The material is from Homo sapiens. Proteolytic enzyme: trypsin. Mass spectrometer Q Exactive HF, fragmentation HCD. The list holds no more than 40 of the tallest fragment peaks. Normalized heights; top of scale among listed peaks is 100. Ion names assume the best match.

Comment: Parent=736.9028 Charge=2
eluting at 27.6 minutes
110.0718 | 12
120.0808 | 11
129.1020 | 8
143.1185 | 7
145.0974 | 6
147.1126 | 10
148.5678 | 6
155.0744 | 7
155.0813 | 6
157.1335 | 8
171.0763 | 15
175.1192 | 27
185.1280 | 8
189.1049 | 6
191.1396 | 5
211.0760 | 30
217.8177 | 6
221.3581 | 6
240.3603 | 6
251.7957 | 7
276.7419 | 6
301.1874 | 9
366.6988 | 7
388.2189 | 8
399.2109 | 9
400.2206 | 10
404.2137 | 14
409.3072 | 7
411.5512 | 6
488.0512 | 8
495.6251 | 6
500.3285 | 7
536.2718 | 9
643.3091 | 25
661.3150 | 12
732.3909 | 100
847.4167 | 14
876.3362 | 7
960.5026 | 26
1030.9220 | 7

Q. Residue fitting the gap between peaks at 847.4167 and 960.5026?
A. Between the peaks lies a gap of 113.0859, matching leucine or isoleucine (L/I), for which the residue mass is 113.0841.

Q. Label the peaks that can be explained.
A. 175.1192 y1 +R, 399.2109 y3 +SH, 536.2718 y4 +H, 732.3909 y6 +PV, 847.4167 y7 +D, 960.5026 y8 +I, 185.1280 b2 +IA, 400.2206 b5 +TGG, 157.1335 a2, 110.0718 imm(H)

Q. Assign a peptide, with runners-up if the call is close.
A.
#1 IATGGIIDPVHSHR	secure